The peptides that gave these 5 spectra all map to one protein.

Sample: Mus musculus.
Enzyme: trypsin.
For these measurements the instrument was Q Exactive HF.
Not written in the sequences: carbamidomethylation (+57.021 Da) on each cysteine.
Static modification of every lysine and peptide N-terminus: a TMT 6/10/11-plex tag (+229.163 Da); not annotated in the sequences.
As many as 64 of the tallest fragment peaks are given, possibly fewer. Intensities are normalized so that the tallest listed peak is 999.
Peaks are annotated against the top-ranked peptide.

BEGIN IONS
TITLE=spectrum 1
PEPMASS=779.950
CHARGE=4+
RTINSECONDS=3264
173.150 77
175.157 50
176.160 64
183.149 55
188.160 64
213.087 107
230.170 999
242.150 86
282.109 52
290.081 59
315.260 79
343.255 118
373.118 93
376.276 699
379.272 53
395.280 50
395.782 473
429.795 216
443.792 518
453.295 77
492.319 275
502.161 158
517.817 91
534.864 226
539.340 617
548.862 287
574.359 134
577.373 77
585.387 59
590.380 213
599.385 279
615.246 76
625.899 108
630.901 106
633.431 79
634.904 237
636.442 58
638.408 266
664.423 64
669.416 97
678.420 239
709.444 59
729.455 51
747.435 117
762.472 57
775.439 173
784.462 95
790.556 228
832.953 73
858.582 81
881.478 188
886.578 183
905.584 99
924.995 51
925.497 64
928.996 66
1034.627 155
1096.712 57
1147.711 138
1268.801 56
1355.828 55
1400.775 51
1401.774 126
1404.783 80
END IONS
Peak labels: y1+ +K 376.276; y3+ +GK 790.556; y3++ 395.782; y4+ +D 905.584; y4++ 453.295; y5+ +E 1034.627; y5++ 517.817; y6+ +I 1147.711; y6++ 574.359; y7++ +I 630.901; y9++ +CE 775.439; y10++ +D 832.953; y11++ +P 881.478; y12++ +S 924.995; b1+ +L 343.255; b3++ +KG 379.272; b4+ +E 886.578; b4++ 443.792; b5++ +P 492.319; b6+ +L 1096.712; b6++ 548.862; b7++ +T 599.385; b8+ +A 1268.801; b8++ 634.904; b9+ +S 1355.828; b9++ 678.420; b11++ +PD 784.462; b13++ +CE 928.996; b7-H2O++ 590.380; b8-H2O++ 625.899; b9-H2O++ 669.416; a1+ 315.260; a4+ 858.582; internal-PD 213.087; internal-CE 290.081; internal-PDC 373.118; internal-PDCE 502.161; internal-PDCEI 615.246; whole tag 230.170; y12++ isotope 925.497
Leading candidate: LKGEPLTASPDCEIIEDGKK
Probability: 0.99

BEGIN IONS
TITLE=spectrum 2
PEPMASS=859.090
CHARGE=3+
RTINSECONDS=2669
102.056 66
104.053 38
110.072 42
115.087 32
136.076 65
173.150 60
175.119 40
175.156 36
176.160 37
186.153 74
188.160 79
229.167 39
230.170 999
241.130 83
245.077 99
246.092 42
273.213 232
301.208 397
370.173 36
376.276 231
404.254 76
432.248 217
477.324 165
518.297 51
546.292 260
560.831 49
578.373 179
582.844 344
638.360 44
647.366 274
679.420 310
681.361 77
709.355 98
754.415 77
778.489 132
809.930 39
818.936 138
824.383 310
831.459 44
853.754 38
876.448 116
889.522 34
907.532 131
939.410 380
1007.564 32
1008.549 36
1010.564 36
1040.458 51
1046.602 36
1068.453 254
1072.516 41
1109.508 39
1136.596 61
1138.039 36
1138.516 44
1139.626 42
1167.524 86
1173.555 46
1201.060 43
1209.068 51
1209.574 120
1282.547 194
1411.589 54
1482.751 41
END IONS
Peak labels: y1+ +K 376.276; y2+ +T 477.324; y3+ +T 578.373; y4+ +T 679.420; y5+ +V 778.489; y6+ +E 907.532; y8++ +TR 582.844; y9++ +E 647.366; y11++ +VD 754.415; y12++ +E 818.936; y13++ +D 876.448; y16++ +NYD 1072.516; y17++ +M 1138.039; b1+ +A 301.208; b2+ +M 432.248; b3+ +N 546.292; b4+ +Y 709.355; b5+ +D 824.383; b6+ +D 939.410; b7+ +E 1068.453; b8+ +V 1167.524; b9+ +D 1282.547; b10+ +E 1411.589; y6-H2O+ 889.522; y7-NH3+ 1046.602; y9-H2O++ 638.360; y12-H2O++ 809.930; a1+ 273.213; a2+ 404.254; a3+ 518.297; a4+ 681.361; a7+ 1040.458; internal-DE 245.077; internal-MN 246.092; immonium E 102.056; immonium M 104.053; immonium Y 136.076; whole tag 230.170
Leading candidate: AMNYDDEVDETREVTTTK
Probability: 0.90

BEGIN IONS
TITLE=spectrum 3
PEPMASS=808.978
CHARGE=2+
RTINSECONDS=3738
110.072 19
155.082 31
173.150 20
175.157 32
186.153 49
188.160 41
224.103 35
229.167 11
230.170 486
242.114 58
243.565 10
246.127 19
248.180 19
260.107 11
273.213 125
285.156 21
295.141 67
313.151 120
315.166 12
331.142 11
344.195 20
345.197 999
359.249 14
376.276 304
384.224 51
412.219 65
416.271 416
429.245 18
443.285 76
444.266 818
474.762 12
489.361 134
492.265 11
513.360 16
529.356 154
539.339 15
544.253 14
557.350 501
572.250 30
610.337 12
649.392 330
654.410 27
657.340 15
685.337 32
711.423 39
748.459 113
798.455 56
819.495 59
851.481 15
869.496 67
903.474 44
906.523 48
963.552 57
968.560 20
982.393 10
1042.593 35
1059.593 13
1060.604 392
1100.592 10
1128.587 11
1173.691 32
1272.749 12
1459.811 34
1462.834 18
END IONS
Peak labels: y1+ +K 376.276; y2+ +L 489.361; y3+ +C 649.392; y4+ +V 748.459; y5+ +A 819.495; y6+ +S 906.523; y7+ +G 963.552; y8+ +P 1060.604; y9+ +L 1173.691; y10+ +V 1272.749; b1+ +D 345.197; b2+ +V 444.266; b3+ +L 557.350; b4+ +P 654.410; b5+ +G 711.423; b6+ +S 798.455; b7+ +A 869.496; b8+ +V 968.560; b9+ +C 1128.587; y1-NH3+ 359.249; y8-H2O+ 1042.593; b3-H2O+ 539.339; b7-H2O+ 851.481; a2+ 416.271; a3+ 529.356; a9+ 1100.592; internal-PG 155.082; internal-PGS-H2O 224.103; internal-PGS 242.114; internal-VC 260.107; internal-PGSA 313.151; internal-GSAV 315.166; internal-AVC 331.142; internal-PGSAV 412.219; internal-PGSAVC 572.250; whole tag 230.170
Leading candidate: DVLPGSAVCLK
Probability: 0.99

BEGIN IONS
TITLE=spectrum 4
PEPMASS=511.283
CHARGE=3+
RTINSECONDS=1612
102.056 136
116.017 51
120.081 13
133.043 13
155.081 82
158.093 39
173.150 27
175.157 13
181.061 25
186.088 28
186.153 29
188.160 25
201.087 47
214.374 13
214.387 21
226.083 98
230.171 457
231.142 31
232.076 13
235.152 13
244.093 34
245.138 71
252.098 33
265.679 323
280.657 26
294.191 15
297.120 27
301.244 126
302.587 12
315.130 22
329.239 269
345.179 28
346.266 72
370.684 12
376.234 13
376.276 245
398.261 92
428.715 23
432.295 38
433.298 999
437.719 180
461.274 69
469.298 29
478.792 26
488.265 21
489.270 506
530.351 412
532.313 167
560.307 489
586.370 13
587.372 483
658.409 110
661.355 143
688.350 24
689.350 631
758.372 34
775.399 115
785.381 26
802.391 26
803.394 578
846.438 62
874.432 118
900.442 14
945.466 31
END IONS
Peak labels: y1+ +K 376.276; y2+ +G 433.298; y3+ +P 530.351; y3++ 265.679; y4+ +G 587.372; y4++ 294.191; y5+ +A 658.409; b1+ +V 329.239; b2+ +C 489.270; b3+ +A 560.307; b4+ +E 689.350; b5+ +N 803.394; b6+ +A 874.432; b7+ +A 945.466; b5-H2O+ 785.381; a1+ 301.244; a2+ 461.274; a3+ 532.313; a4+ 661.355; a5+ 775.399; a6+ 846.438; internal-GP 155.081; internal-NA-CO 158.093; internal-NA 186.088; internal-AE 201.087; internal-EN-H2O 226.083; internal-CA 232.076; internal-EN 244.093; internal-AEN-H2O 297.120; internal-AEN 315.130; immonium E 102.056; immonium C(cam) 133.043; whole tag 230.171
Leading candidate: VCAENAAGPGK
Probability: 0.99

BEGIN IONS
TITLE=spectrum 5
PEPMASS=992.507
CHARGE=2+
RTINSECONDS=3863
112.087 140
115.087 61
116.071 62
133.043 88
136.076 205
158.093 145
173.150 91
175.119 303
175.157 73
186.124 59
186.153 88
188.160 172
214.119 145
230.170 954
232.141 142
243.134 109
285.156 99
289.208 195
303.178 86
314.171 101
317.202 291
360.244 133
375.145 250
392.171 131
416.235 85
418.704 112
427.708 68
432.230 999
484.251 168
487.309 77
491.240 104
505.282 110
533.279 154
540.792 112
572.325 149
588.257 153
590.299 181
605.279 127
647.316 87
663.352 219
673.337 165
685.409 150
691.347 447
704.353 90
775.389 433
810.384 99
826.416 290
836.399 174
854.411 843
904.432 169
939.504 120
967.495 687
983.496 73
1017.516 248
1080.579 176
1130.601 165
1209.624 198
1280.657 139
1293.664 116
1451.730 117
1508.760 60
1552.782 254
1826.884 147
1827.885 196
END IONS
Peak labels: y1+ +R 175.119; y2+ +G 232.141; y3+ +C 392.171; y4+ +V 491.240; y5+ +N 605.279; y6+ +V 704.353; y7+ +A 775.389; y8+ +E 904.432; y9+ +I 1017.516; y10+ +I 1130.601; y11+ +Y 1293.664; y13+ +GT 1451.730; y14+ +T 1552.782; b1+ +S 317.202; b2+ +D 432.230; b3+ +T 533.279; b4+ +G 590.299; b5+ +T 691.347; b6+ +Y 854.411; b7+ +I 967.495; b8+ +I 1080.579; b9+ +E 1209.624; b10+ +A 1280.657; y1-NH3+ 158.093; y3-NH3+ 375.145; y5-NH3+ 588.257; b5-H2O+ 673.337; b6-H2O+ 836.399; a1+ 289.208; a3+ 505.282; a5+ 663.352; a6+ 826.416; a7+ 939.504; prec-H2O++ 983.496; internal-VN-CO 186.124; internal-VN 214.119; internal-IE 243.134; internal-AVN 285.156; internal-IEA 314.171; immonium R-NH3 112.087; immonium C(cam) 133.043; immonium Y 136.076; whole tag 230.170
Leading candidate: SDTGTYIIEAVNVCGR
Probability: 0.99

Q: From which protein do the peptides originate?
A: Titin (Ttn, A2ASS6).